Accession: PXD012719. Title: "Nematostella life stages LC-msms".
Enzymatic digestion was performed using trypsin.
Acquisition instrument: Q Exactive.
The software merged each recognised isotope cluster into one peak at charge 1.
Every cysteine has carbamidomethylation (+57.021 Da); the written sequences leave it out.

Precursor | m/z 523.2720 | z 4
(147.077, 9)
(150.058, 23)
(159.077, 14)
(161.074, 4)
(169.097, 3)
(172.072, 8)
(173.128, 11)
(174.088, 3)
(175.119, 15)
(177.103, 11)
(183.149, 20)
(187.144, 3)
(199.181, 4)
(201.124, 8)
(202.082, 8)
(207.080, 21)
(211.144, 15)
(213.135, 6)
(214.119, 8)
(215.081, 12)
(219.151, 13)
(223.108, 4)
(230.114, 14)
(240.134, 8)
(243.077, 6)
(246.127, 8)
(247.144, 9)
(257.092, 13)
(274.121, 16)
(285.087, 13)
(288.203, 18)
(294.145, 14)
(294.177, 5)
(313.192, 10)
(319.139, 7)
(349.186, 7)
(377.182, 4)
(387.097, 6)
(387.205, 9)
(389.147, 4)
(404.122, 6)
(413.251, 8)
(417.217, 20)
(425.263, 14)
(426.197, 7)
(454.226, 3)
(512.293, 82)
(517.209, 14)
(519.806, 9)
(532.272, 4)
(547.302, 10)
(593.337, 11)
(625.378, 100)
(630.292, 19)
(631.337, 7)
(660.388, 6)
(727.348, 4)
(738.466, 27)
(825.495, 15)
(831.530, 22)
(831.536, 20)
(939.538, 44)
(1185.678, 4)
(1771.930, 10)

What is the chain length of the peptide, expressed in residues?
Residue count: 18.

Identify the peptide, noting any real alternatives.
NGFDDEKVFVNSLLSHIR
Est. probability: 0.99

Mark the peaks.
172.072  b2
173.128  int SL-CO
174.088  int NS-CO
175.119  y1
201.124  int SL
202.082  int NS
213.135  y3++
214.119  int VN
219.151  int VF-CO
247.144  int VF
288.203  y2
313.192  y5++
319.139  b3
413.251  y7++
425.263  y3
512.293  y4
519.806  y9++
593.337  y10++
625.378  y5
738.466  y6
825.495  y7
939.538  y8
1185.678  y10
1771.930  y15

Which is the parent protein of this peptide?
Sushi, von Willebrand factor type A, EGF and pentraxin domain-containing protein 1 (NEMVEDRAFT_v1g79796, A7RFK1), residues 24 to 41.